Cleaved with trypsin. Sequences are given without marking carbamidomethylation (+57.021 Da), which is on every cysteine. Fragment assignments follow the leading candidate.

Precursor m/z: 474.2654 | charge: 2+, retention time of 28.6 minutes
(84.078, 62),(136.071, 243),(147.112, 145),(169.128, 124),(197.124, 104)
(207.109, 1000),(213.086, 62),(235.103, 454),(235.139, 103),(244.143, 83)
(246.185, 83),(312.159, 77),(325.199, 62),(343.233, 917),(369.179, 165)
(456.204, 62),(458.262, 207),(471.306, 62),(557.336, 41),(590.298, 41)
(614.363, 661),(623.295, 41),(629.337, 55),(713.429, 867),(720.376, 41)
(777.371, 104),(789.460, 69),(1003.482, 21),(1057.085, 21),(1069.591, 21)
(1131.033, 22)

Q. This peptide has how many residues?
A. Its length is 9 residues.

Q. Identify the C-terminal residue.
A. That is lysine (K).

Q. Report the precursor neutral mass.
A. First m/z − 1.00728, then × 2: 946.516 Da.

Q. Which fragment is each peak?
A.
ion	m/z
y(1)	147.11
y(2)	246.19
y(3)	343.23
y(4)	458.26
y(5)	557.34
y(6)	614.36
y(7)	713.43
b(2)	235.10
a(2)	207.11
internal DP	213.09
internal VDP	312.16
internal GVDP	369.18

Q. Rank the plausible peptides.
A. AYVGVDPVK
How sure: near certain, 99%

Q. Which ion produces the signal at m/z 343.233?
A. Identity of m/z 343.233: y(3) - the last 3 residues (PVK), charge 1+.

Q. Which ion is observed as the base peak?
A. That peak, m/z 207.109, is a(2): the first 2 residues (AY), charge 1+, minus CO.

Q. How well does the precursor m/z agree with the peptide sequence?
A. Theory gives m/z 474.2635; the error is then +4.1 ppm.